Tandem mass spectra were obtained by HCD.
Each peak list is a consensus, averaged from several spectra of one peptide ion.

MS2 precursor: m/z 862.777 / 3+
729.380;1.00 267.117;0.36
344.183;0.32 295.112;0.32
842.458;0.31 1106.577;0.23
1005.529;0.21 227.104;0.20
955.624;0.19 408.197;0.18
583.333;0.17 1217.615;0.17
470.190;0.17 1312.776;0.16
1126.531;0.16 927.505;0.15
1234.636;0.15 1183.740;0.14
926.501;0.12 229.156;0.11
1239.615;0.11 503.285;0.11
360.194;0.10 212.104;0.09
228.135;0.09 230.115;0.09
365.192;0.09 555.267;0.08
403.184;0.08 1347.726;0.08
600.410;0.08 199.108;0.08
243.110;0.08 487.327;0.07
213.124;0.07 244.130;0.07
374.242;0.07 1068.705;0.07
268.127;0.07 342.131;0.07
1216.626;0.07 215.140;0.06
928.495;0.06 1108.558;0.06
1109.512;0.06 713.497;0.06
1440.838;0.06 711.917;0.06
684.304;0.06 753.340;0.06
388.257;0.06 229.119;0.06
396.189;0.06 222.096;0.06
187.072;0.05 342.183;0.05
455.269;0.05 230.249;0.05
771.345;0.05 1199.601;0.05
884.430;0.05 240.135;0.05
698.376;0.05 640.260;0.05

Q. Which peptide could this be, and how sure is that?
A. MYLFESLNQLIQTYLPEDQIK
How sure: very strong

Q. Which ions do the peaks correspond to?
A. 388.26 (y3); 503.29 (y4); 729.38 (y6); 365.19 (y6²⁺); 842.46 (y7); 1005.53 (y8); 1106.58 (y9); 1234.64 (y10); 1347.73 (y11); 295.11 (b2); 408.20 (b3); 555.27 (b4); 684.30 (b5); 771.35 (b6); 884.43 (b7); 1126.53 (b9); 1239.62 (b10); 1216.63 (y10-H2O); 1217.62 (y10-NH3); 1109.51 (b9-NH3); 267.12 (a2); 199.11 (int(PE-CO)); 212.10 (int(QT-H2O)); 227.10 (int(PE)); 228.14 (int(LN)); 230.12 (int(QT)); 243.11 (int(NQ)); 342.13 (int(PED)); 470.19 (int(PEDQ))

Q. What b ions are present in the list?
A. b2, b3, b4, b5, b6, b7, b9 and b10.

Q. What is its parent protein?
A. Bifunctional (p)ppGpp synthase/hydrolase SpoT (spoT, P0AG24), residues 1 to 21.

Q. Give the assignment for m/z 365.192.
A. It is y6²⁺ at m/z 365.192: the last 6 residues (PEDQIK), charge 2+.

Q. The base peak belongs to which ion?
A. m/z 729.380, ion y6, the last 6 residues (PEDQIK), charge 1+.